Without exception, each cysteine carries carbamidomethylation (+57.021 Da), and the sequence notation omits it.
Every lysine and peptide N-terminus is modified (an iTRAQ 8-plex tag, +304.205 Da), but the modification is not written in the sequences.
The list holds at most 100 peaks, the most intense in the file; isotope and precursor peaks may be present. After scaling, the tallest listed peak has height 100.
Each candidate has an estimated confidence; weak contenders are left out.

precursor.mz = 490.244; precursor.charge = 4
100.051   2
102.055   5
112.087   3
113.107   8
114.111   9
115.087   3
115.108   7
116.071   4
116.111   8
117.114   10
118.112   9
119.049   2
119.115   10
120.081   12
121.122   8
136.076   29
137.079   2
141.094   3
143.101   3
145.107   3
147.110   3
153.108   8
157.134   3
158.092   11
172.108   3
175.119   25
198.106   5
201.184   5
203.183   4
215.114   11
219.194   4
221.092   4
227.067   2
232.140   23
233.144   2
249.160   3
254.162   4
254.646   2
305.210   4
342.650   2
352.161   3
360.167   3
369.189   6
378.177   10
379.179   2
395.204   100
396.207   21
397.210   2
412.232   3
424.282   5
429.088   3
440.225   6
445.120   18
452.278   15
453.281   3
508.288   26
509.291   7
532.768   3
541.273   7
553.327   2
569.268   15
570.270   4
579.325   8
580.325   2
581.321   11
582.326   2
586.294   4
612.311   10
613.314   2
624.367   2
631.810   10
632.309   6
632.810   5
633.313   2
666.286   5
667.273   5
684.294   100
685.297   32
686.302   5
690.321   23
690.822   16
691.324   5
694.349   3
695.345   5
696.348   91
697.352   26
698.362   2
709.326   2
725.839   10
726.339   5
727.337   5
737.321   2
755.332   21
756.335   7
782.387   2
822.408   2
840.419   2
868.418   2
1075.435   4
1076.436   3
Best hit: FEDPRDAEDAIYGR
Estimated probability: 0.99
Other candidates: n/a
Molecular formula: C78[13C]7H128N23[15N]O29; Share of listed intensity explained: 81%; Bond coverage: 10 of 13; Residues the ladder does not order: P4-D6, A7-E8
Peak identities: 395.204 is y3; 684.294 is internal-PRDAED; 696.348 is b3; 685.297 is internal-PRDAED+i; 136.076 is immonium Y; 508.288 is y4; 697.352 is b3+i; 175.119 is y1; 232.140 is y2; 690.321 is b9^2; 396.207 is y3+i; 690.822 is b9^2+i; 452.278 is b1; 569.268 is internal-PRDAE; 215.114 is y2-NH3; 158.092 is y1-NH3; 581.321 is b2; 119.115 is reporter ion; 378.177 is y3-NH3; 117.114 is reporter ion; 725.839 is b10^2; 631.810 is y11^2; 118.112 is reporter ion; 114.111 is reporter ion; 121.122 is reporter ion; 579.325 is y5; 113.107 is reporter ion; 116.111 is reporter ion; 115.108 is reporter ion; 509.291 is y4+i; 369.189 is internal-DPR; 632.309 is y11^2+i; 440.225 is internal-PRDA; 424.282 is a1; 726.339 is b10^2+i; 198.106 is y3^2; 102.055 is immonium E; 691.324 is b9^2+2i; 632.810 is y11^2+2i; 686.302 is internal-PRDAED+2i; 254.162 is internal-PR; 305.210 is cleaved tag; 221.092 is internal-YG; 570.270 is internal-PRDAE+i; 694.349 is y6; 453.281 is b1+i; 532.768 is b6^2; 112.087 is immonium R-NH3; 698.362 is b3+2i; 782.387 is b11^2; 580.325 is y5+i; 254.646 is y4^2; 553.327 is a2; 379.179 is y3-NH3+i; 582.326 is b2+i; 137.079 is immonium Y+i; 397.210 is y3+2i; 233.144 is y2+i; 633.313 is y11^2+3i

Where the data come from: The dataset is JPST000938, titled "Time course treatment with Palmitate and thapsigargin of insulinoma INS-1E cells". The origin of the sample is Rattus rattus. Sample conditions: material: INS-1E insulinoma cells; strain: INS-1E. Digestion enzyme: trypsin. Tandem mass spectra were obtained on LTQ Orbitrap Velos by means of HCD fragmentation.